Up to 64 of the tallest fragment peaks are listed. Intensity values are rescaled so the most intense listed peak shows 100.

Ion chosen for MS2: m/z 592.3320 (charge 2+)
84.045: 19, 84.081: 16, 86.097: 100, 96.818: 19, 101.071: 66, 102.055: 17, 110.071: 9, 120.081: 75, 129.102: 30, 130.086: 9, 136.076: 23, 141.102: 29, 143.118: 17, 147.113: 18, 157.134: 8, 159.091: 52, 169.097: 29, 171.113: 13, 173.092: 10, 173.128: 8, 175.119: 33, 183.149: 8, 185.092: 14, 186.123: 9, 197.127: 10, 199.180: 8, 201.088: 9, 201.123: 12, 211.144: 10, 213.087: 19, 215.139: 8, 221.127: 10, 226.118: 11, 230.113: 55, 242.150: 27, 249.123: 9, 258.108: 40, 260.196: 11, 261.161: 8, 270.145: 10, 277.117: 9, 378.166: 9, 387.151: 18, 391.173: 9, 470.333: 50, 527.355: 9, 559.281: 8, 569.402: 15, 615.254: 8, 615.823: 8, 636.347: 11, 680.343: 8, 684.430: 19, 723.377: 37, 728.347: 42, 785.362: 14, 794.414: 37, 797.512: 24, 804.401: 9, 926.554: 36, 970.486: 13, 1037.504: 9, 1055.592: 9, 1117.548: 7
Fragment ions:
y1: 147.113
y2: 260.196
y4: 470.333
y5: 569.402
y6: 684.430
y7: 797.512
y8: 926.554
y9: 1055.592
b2: 258.108
b3: 387.151
b5: 615.254
y1-H2O: 129.102
y1-NH3: 130.086
a1: 101.071
a2: 230.113
Imm-E-H2O: 84.045
Imm-K-NH3: 84.081
Imm-L/I: 86.097
Imm-E: 102.055
Plausible peptides:
* [+57.0215]-AEELDVPLLK (80%)
* AE[+57.0215]ELDVPLLK (5%)
Precursor neutral mass: 1182.649 Da

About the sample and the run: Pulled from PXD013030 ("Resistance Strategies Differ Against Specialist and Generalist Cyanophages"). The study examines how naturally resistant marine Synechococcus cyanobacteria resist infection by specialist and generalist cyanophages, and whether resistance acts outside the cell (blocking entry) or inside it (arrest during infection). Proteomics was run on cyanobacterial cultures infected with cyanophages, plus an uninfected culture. Enzymatic digestion was performed using trypsin. MS instrument: Q Exactive | fragmentation: HCD.